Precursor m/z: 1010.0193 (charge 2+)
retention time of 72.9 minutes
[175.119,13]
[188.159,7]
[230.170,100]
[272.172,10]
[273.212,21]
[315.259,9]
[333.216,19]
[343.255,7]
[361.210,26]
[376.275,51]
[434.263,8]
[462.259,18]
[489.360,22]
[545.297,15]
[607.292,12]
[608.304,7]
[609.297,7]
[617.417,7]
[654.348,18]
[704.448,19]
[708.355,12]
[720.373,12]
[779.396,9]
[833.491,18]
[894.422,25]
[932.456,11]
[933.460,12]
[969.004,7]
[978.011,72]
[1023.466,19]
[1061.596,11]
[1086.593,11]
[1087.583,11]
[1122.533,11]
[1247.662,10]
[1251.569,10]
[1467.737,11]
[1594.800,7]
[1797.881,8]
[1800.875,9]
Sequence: [TMT6plex]-MTM[Oxidation]YADEVESQLK[TMT6plex] (confidence 0.90)
Chemical formula: C81[13C]8H145N17[15N]2O29S2 | Mass error: +6.7 ppm | Intensity explained: 71% | Backbone bonds with an ion: 10 of 12 | Observed mass: 2018.024 Da
Fragment annotation:
376.275	y1
489.360	y2
617.417	y3
704.448	y4
833.491	y5
1061.596	y7
1247.662	y9
779.396	y11^2
361.210	b1
462.259	b2
609.297	b3
545.297	b3-64
708.355	b4-64
894.422	b6-64
1023.466	b7-64
1122.533	b8-64
1251.569	b9-64
333.216	a1
434.263	a2
978.011	precursor-64^2
230.170	whole tag

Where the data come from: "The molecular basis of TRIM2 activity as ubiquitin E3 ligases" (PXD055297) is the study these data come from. Species in the dataset: Homo sapiens and Mus musculus. The sample: method: TMT isobaric labelling, high pH reversed-phase fractionation, nanoLC-MS/MS DDA; fraction: fraction 11. Protease for the digest: trypsin. How were the ions fragmented? By HCD.